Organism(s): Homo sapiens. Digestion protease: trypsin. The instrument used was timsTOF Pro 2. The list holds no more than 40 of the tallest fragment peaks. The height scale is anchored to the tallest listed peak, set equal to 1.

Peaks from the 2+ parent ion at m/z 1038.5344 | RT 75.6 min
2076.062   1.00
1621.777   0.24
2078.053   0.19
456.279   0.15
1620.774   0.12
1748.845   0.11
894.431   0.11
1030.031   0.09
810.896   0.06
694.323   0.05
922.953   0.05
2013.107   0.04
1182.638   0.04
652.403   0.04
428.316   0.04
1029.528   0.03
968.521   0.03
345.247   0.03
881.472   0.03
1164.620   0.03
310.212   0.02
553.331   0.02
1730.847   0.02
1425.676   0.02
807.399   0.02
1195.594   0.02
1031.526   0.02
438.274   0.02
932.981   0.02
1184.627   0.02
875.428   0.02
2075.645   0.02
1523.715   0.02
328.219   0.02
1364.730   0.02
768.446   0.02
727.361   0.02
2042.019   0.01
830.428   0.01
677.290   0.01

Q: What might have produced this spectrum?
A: LTLQPVDNSTISLQM[Oxidation]GTNK 99%

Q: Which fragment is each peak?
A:
310.212: b3-H2O+
328.219: b3+
438.274: b4-H2O+
456.279: b4+
553.331: b5+
652.403: b6+
677.290: y6-NH3+
694.323: y6+
807.399: y7+
810.896: y15++
830.428: y8-CH4SO+
881.472: b8+
894.431: y8+
922.953: y17-NH3++
1029.528: prec-H2O++
1030.031: prec-NH3++
1164.620: b11-H2O+
1182.638: b11+
1195.594: y11+
1364.730: b13-H2O+
1523.715: y14+
1620.774: y15+
1730.847: y16-H2O+
1748.845: y16+
2076.062: prec+

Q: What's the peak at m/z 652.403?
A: That's b6+ at m/z 652.403, in other words the first 6 residues (LTLQPV), charge 1+.

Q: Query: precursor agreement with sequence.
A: The theoretical value, m/z 1038.5357, yields a relative error of -1.3 ppm.

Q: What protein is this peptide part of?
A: Calponin-3 (CNN3, Q15417), residues 233 to 251.